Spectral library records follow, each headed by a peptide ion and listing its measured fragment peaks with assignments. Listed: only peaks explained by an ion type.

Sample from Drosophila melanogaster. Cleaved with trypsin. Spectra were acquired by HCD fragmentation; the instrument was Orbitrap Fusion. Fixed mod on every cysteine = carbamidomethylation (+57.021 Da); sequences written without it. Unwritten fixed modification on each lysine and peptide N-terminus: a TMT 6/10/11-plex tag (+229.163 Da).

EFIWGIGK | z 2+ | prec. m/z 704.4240
```
(120.08 49) "F immonium";
(230.17 100) "cleaved tag";
(359.22 18) "b1";
(376.28 27) "y1";
(433.30 42) "y2";
(506.28 24) "b2";
(546.38 25) "y3";
(591.37 9) "a3";
(603.40 6) "y4";
(619.37 21) "b3";
(789.48 17) "y5";
(862.47 13) "b5";
(902.56 8) "y6"
```
P(correct): 99%